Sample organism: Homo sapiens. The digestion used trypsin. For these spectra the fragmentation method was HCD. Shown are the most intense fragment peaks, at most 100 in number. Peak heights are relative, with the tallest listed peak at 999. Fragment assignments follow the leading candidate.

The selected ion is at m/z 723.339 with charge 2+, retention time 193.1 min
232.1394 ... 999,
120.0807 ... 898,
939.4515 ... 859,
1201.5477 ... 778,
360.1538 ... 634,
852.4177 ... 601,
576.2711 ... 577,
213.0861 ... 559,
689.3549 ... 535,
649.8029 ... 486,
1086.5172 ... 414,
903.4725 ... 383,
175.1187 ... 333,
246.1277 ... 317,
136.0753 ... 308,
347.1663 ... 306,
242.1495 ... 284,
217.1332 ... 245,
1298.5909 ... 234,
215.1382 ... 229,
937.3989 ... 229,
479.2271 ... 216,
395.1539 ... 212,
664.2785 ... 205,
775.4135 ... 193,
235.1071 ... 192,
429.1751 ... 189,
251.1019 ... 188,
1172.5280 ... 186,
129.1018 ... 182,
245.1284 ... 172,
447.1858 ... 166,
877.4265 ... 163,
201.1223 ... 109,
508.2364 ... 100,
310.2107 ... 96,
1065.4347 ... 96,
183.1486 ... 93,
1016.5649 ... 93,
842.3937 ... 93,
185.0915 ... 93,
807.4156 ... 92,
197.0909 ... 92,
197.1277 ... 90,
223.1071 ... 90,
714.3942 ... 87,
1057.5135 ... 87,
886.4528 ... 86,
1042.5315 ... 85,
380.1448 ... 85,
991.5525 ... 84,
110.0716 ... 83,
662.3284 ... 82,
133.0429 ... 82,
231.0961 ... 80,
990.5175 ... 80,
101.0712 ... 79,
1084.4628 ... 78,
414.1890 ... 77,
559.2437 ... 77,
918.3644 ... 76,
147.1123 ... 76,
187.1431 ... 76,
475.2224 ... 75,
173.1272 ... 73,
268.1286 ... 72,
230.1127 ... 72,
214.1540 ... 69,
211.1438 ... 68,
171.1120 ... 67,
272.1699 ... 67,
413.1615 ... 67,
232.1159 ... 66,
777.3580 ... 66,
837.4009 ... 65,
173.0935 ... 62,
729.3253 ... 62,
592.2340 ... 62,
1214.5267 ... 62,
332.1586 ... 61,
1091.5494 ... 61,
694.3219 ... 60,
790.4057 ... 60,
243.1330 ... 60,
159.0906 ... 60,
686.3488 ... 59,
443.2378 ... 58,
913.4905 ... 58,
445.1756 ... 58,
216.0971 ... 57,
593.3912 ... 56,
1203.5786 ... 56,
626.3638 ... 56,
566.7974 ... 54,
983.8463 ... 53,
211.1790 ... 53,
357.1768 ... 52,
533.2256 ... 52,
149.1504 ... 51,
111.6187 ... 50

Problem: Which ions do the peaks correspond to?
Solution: 101.0712 (Imm-Q) | 120.0807 (Imm-F) | 136.0753 (Imm-Y) | 175.1187 (y1) | 185.0915 (internal PD-CO) | 187.1431 (internal IT-CO) | 197.1277 (internal IT-H2O) | 213.0861 (internal PD) | 215.1382 (internal IT) | 217.1332 (a2) | 223.1071 (internal SY-CO) | 230.1127 (internal TQ) | 232.1394 (y2) | 235.1071 (internal FS) | 245.1284 (b2) | 251.1019 (internal SY) | 332.1586 (a3) | 347.1663 (y3) | 360.1538 (b3) | 447.1858 (internal PDFS) | 475.2224 (y4) | 559.2437 (y5-NH3) | 576.2711 (y5) | 649.8029 (y11^2) | 689.3549 (y6) | 852.4177 (y7) | 939.4515 (y8) | 1086.5172 (y9) | 1201.5477 (y10) | 1214.5267 (b10) | 1298.5909 (y11)

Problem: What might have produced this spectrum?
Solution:
  FPDFSYITQN(+0.98)GR	99%